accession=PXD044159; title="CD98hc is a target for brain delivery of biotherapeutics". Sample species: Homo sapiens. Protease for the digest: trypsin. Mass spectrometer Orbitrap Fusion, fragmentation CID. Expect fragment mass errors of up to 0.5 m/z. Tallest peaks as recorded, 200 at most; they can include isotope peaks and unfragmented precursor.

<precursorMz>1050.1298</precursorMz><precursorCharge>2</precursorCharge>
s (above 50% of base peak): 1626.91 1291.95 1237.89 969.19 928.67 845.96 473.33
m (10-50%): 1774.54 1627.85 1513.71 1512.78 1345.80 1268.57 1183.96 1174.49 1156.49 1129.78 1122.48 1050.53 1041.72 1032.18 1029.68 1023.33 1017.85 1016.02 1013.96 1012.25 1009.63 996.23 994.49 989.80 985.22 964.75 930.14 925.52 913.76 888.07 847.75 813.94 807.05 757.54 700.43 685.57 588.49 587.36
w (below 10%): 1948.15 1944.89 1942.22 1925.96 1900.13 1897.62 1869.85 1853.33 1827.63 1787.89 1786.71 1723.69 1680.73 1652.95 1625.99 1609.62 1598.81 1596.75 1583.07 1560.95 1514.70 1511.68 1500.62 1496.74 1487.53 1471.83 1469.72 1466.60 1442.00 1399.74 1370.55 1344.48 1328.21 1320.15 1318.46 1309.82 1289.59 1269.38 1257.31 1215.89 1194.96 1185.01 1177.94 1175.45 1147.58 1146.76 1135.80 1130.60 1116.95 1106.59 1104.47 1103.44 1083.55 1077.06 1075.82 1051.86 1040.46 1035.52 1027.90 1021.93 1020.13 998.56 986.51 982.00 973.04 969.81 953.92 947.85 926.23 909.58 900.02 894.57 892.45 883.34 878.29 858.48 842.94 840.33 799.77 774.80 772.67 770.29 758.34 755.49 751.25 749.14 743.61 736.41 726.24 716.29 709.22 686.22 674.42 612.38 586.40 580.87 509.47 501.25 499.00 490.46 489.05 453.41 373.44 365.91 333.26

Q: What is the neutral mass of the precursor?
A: Multiplying (m/z − 1.00728) by 2 gives a neutral mass of 2098.245 Da.

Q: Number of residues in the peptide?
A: 14 residues.

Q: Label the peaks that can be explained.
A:
473.33 → y2
586.40 → y3
700.43 → y4
925.52 → y6
1083.55 → y8
1512.78 → y13
587.36 → b1
755.49 → b3
1399.74 → b10
1626.91 → b12
813.94 → b12^2
998.56 → b6-H2O
1496.74 → b11-NH3
588.49 → b1 M+1
1627.85 → b12 M+1

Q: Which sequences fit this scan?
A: [TMT6plex]-K[TMT6plex]PASSSSAPQNIPK[TMT6plex] (99%)